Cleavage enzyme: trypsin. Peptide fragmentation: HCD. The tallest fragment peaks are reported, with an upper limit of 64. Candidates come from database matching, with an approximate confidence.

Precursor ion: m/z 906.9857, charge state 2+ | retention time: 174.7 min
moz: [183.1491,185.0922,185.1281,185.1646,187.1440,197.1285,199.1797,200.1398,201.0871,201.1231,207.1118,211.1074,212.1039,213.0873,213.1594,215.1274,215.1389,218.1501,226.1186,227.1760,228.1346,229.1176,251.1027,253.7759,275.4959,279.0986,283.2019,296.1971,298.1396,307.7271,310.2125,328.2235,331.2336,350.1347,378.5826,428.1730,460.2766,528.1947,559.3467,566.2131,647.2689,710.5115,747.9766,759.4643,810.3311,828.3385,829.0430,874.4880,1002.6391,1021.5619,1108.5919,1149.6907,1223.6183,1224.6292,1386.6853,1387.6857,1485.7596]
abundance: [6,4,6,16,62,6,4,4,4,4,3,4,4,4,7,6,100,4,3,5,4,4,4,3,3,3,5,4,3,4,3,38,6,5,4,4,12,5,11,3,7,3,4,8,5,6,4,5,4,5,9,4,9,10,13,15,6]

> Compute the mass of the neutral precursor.
1811.957 Da; that is (m/z − 1.00728) times 2.

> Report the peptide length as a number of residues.
Residues: 16.

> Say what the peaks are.
215.1389 b2, 187.1440 a2, 328.2235 b3, 185.1646 LV-CO internal, 1387.6857 y12 M+1, 1386.6853 y12, 460.2766 y4, 559.3467 y5, 1224.6292 y11 M+1, 1108.5919 y10, 1223.6183 y11, 759.4643 y7, 213.1594 LV internal, 331.2336 y3, 1485.7596 y13, 197.1285 b2-H2O, 185.1281 LA internal, 874.4880 y8, 227.1760 LL internal, 350.1347 DSF internal, 1021.5619 y9, 211.1074 VE-H2O internal, 218.1501 y2, 229.1176 VE internal, 201.1231 y2-NH3, 199.1797 LL-CO internal, 200.1398 y2-H2O, 251.1027 YD-CO internal, 279.0986 YD internal, 310.2125 b3-H2O

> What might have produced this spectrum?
{"TLLVYDSFDTVVELAK": 0.99}

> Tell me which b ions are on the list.
b2 and b3.